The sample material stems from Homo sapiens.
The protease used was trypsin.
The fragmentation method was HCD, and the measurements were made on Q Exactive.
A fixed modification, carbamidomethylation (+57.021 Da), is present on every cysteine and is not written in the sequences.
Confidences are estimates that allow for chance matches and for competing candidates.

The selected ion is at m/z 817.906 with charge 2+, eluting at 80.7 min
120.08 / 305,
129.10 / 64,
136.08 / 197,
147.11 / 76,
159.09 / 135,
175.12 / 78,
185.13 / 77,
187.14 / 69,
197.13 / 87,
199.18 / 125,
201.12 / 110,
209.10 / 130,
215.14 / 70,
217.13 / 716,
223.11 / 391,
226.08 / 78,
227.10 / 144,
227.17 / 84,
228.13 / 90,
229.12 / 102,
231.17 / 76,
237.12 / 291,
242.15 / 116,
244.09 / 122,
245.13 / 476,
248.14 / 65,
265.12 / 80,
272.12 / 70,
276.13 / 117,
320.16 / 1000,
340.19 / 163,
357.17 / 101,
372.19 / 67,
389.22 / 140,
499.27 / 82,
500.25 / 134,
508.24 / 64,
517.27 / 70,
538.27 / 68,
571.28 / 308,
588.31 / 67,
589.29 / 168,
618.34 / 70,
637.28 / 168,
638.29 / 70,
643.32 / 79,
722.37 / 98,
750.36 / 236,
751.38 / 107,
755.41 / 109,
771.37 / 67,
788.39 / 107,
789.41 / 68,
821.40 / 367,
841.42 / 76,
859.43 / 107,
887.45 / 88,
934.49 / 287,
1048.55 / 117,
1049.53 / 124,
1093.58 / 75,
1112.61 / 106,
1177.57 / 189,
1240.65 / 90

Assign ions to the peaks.
223.11 -> y2, 320.16 -> y3, 276.13 -> b2, 389.22 -> b3, 517.27 -> b4, 588.31 -> b5, 788.39 -> b7, 859.43 -> b8, 372.19 -> b3-NH3, 499.27 -> b4-H2O, 500.25 -> b4-NH3, 571.28 -> b5-NH3, 841.42 -> b8-H2O, 248.14 -> a2, 272.12 -> int AAE, 120.08 -> imm F

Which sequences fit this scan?
QFLQAAEAIDDIPFG
Match confidence: almost certain

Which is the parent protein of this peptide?
Protein disulfide-isomerase (P4HB, P07237), residues 171 to 185.